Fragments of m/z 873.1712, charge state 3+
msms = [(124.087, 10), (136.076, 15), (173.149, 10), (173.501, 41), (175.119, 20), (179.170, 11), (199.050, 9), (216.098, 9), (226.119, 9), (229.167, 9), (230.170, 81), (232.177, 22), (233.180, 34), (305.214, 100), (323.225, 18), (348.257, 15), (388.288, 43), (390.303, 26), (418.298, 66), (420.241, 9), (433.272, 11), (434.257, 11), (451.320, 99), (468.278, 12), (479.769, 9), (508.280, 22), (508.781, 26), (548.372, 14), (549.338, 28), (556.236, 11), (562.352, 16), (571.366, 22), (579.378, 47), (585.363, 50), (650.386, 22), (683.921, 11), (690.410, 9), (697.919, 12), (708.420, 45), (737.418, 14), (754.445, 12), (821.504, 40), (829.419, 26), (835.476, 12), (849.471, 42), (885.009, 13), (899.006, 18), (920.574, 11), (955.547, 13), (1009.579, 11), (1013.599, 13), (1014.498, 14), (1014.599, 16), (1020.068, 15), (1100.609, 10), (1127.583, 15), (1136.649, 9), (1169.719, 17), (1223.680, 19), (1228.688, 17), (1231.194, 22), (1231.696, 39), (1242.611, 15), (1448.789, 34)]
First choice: [TMTpro]-LMTSK[TMTpro]PQSSEVLEQK[TMTpro], secure, 99%
Molecular formula: C96[13C]21H200N22[15N]6O35S; Error: -2.3 ppm; Bonds covered: 12 of 14; Protein match: NADH:ubiquinone oxidoreductase subunit V3 (Ndufv3, G3V644); Residues: 237-251; Species: Rattus norvegicus; Observed mass: 2616.492 Da; Residues the ladder does not order: P6-Q7, S9-E10
Fragment assignments: whole tag at 305.214 | y1 at 451.320 | b1 at 418.298 | b5++ at 585.363 | y2 at 579.378 | y3 at 708.420 | b10++ at 849.471 | y4 at 821.504 | y10 at 1448.789 | b2 at 549.338 | a1 at 390.303 | b3 at 650.386 | y8 at 1223.680 | b11++ at 899.006 | b5 at 1169.719 | y2-NH3 at 562.352 | b13++ at 1020.068 | b4 at 737.418 | b12++ at 955.547 | b7++ at 697.919 | y5 at 920.574 | y14++ at 1100.609 | y7 at 1136.649 | y3-H2O at 690.410 | int. QS at 216.098 | int. PQ at 226.119

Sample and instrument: Species sampled: Rattus norvegicus. Sample conditions: material: whole brain. The proteins underwent trypsin digestion. Acquisition: HCD on Orbitrap Fusion.